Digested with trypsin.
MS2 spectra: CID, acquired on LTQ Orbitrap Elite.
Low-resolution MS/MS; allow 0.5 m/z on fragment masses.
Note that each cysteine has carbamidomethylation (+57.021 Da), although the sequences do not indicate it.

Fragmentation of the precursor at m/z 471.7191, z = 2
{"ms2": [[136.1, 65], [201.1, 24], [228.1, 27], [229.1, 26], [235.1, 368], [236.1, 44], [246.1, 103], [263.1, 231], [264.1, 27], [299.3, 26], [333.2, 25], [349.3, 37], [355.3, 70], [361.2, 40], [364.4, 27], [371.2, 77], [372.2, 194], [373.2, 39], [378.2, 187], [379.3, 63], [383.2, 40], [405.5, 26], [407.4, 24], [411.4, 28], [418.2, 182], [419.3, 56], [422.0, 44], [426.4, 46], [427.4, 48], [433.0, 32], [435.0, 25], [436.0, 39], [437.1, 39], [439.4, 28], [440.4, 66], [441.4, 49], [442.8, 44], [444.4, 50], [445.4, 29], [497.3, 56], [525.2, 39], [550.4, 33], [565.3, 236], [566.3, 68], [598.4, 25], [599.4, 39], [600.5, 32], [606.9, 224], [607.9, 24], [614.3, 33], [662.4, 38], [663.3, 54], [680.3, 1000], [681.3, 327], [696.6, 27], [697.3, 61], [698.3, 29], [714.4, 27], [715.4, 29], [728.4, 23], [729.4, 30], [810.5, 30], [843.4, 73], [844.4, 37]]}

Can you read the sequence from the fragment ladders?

The precursor, m/z 471.7191 with charge state 2+, has neutral mass 941.424 Da.

Take water plus a proton (19.018) as the start and read the y series from the C-terminus:
y2 246.1: +227.1 = a gap that fits A + R, or K/Q + V, or L/I + N (order open)
y3 361.2: +115.1 = D
y4 418.2: +57.0 = G
y5 565.3: +147.1 = F
y6 680.3: +115.0 = D
y7 843.4: +163.1 = Y
The whole peptide (MH+) lies 99.0 above the last y ion, matching V

b ladder, starting at 1.007 for a proton, read from the N-terminus:
b2 263.1: +262.1 = a gap that fits D + F, or D + M(+15.99), or M + M, or V + Y (order open)
b3 378.2: +115.1 = D
b4 525.2: +147.0 = F
b6 697.3: +172.1 = a gap that fits A + T, or D + G (order open)
From the last b ion to the whole peptide (MH+, less water): 227.1 = a gap that fits A + R, or K/Q + V, or L/I + N (order open)

These singly charged ions give only part of the sequence: VYDFGD{227.1}.

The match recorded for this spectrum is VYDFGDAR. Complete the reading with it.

227.1: AR, 227.138 by calculation
Total: 941.424 Da calculated, 941.424 Da from the precursor.

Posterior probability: 99%
Identified fragments:
136.1 → imm(Y)
228.1 → y2-H2O
235.1 → a2
246.1 → y2
263.1 → b2
361.2 → y3
378.2 → b3
379.3 → b3 M+1
418.2 → y4
419.3 → y4 M+1
497.3 → a4
525.2 → b4
565.3 → y5
566.3 → y5 M+1
662.4 → y6-H2O
680.3 → y6
681.3 → y6 M+1
697.3 → b6
698.3 → b6 M+1
843.4 → y7
844.4 → y7 M+1